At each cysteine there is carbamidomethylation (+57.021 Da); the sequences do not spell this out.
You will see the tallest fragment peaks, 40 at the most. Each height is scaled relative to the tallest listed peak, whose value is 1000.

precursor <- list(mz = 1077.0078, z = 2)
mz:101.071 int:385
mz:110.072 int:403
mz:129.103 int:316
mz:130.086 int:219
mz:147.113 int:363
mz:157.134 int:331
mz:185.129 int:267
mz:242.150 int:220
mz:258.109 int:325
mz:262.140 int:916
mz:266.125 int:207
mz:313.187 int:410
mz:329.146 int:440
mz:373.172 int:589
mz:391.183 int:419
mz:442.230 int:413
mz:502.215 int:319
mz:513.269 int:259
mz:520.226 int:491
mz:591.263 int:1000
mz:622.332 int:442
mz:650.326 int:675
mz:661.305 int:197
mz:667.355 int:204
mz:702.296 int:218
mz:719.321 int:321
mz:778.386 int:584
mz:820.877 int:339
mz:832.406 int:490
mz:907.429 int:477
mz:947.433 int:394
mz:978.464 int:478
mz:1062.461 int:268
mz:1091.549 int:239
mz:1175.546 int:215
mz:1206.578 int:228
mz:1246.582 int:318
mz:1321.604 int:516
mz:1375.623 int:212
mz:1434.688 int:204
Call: ALQEAHQQ(+0.98)ALDDLQAEEDK
Assignment confidence: 0.99
Not ruled out: none found
Modified residues: deamidation on Q8; Molecular formula: C89H141N25O37; Monoisotopic mass: 2151.9920 Da; Bonds covered: 17 of 18; Observed mass: 2152.001 Da; Order not fixed by the main ion series: A1-L2
Labelled peaks: 101.071 Q immonium, 110.072 H immonium, 129.103 y1-H2O, 130.086 y1-NH3, 147.113 y1, 157.134 a2, 185.129 b2, 242.150 internal-LQ, 258.109 internal-QE, 262.140 y2, 266.125 internal-HQ, 313.187 b3, 329.146 internal-QEA, 373.172 y3-H2O, 391.183 y3, 442.230 b4, 502.215 y4-H2O, 513.269 b5, 520.226 y4, 591.263 y5, 622.332 a6, 650.326 b6, 661.305 b12++, 702.296 y6-NH3, 719.321 y6, 778.386 b7, 820.877 y14++, 832.406 y7, 907.429 b8, 947.433 y8, 978.464 b9, 1062.461 y9, 1091.549 b10, 1175.546 y10, 1206.578 b11, 1246.582 y11, 1321.604 b12, 1375.623 y12, 1434.688 b13

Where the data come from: Material from Homo sapiens was analysed. Sample conditions: clinical group: histologically normal; time: adult; material: esophagus; extract: basic reversed-phase peptide fractionation; method: basic reversed-phase fractionation, LTQ Orbitrap Velos; fraction: 04. Enzyme: trypsin. Fragmentation | HCD.